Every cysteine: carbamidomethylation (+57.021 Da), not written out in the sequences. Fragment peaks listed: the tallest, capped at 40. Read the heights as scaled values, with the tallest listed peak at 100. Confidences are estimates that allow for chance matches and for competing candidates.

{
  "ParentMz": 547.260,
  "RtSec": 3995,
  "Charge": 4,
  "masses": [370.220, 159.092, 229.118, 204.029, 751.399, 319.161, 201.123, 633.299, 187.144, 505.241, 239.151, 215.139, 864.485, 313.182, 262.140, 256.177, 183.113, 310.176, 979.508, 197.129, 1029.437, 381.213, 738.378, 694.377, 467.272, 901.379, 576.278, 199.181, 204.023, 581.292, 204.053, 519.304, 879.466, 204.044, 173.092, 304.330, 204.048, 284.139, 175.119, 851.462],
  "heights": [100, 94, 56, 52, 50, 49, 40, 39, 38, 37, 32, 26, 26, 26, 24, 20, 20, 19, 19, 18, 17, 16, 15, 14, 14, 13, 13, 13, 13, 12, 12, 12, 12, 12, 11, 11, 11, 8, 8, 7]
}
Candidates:
1) VRNPWGNEREWEGAWGDK | 0.90
Mods: none
Molecular formula: C97H136N30O29
Calculated mass: 2185.0089 Da
Matched intensity: 42%
Order not shown by the fragments: V1-R2, W5-E12, D17-K18
Peak labels: 159.092: Imm-W | 239.151: b2-NH3 | 256.177: b2 | 262.140: y2 | 284.139: internal PW | 319.161: y3 | 370.220: b3 | 467.272: b4 | 505.241: y4 | 576.278: y5 | 633.299: y6

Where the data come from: Proteolysis was carried out with trypsin. Analysis was carried out on Q Exactive.